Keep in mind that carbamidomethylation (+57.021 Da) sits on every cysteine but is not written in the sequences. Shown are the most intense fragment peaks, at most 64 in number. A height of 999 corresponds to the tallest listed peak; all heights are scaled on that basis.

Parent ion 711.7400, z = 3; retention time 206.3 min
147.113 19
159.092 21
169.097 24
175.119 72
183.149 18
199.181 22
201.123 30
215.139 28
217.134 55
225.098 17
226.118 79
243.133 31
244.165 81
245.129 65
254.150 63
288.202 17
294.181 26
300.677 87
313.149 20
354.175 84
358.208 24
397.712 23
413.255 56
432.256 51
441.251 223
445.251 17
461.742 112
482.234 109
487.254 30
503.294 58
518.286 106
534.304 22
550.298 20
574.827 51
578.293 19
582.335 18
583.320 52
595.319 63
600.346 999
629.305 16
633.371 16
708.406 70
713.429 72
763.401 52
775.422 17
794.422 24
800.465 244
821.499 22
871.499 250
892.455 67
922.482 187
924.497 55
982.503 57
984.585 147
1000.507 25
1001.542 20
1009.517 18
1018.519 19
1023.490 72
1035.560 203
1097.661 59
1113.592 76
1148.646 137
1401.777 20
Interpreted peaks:
y1 +R: 175.119
y2 +L: 288.202
y4 +GS: 432.256
y5 +A: 503.294
y6 +P: 600.346
y6^2+: 300.677
y7 +L: 713.429
y8 +S: 800.465
y9 +A: 871.499
y10 +L: 984.585
y11 +L: 1097.661
b2 +FP: 245.129
b4 +PV: 441.251
b7 +PQQ: 794.422
b8 +Q: 922.482
b9 +L: 1035.560
b10 +L: 1148.646
y3-17: 358.208
y6-18: 582.335
y6-17: 583.320
b13-18: 1401.777
a2: 217.134
a4: 413.255
int. PA: 169.097
int. SL: 201.123
int. PQ: 226.118
int. PPV: 294.181
int. PAGS: 313.149
int. PQQ: 354.175
int. PQQQ: 482.234
int. PVPQQ: 550.298
int. PQQQL: 595.319
int. PQQQLL: 708.406
Assignment: FPPVPQQQLLLASLPAGSLR with an M+1 precursor [90%]
Formula: C99H162N26O26 | Calculated mass: 2131.2154 Da | Backbone bonds with an ion: 14 of 19 | Protein: Alpha-N-acetylgalactosaminide alpha-2,6-sialyltransferase 1 (ST6GALNAC1, Q9NSC7) | Residues: 342-361 | Organism: Homo sapiens | Observed mass: 2132.198 Da (M+1 peak)
Likely co-fragmented peptide: KGIIWGEDTLMEYLENPK, 3+, precursor 712.69. Ions: y1 147.113, y2 244.165, y4 487.254, y6 763.401, b9 1000.507, b10 1113.592

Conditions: Organism of origin: Homo sapiens. Experimental condition: material: colon mucosa biopsy (sigmoid); clinical group: healthy control; method: nanoLC C18, Q Exactive Plus, positive DDA, label-free. Protease used: trypsin. The experiment used HCD for fragmentation.